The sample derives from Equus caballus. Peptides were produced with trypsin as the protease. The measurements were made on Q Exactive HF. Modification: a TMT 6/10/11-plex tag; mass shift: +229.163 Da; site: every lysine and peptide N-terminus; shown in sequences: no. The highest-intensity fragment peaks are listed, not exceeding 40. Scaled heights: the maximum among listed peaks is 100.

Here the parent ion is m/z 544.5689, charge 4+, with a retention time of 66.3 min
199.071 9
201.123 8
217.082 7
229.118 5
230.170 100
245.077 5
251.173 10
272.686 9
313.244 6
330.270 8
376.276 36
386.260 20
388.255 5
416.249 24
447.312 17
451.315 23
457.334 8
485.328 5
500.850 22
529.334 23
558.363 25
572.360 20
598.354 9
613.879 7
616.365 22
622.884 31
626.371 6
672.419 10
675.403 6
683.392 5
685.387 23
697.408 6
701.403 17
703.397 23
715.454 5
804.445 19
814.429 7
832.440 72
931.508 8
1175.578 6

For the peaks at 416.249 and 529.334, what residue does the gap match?
The spacing of 113.085 matches leucine or isoleucine (L/I), whose residue mass is 113.084.

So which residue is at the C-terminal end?
That is lysine (K).

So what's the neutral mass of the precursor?
From (m/z − 1.00728) × 4 we get 2174.246 Da.

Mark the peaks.
376.28,y1
447.31,y2
272.69,y3(2+)
451.32,y4(2+)
500.85,y5(2+)
558.36,y6(2+)
622.88,y7(2+)
672.42,y8(2+)
416.25,b1
529.33,b2
616.37,b3
703.40,b4
832.44,b5
931.51,b6
1175.58,b8
613.88,y7-H2O(2+)
598.35,b3-H2O
685.39,b4-H2O
814.43,b5-H2O
388.26,a1
675.40,a4
804.45,a5
199.07,internal SE-H2O
201.12,internal LS
217.08,internal SE
229.12,internal EV
245.08,internal ED
457.33,internal VK
572.36,internal DVK
701.40,internal EDVK
230.17,whole tag

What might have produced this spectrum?
WLSSEVEDVKPAK, confident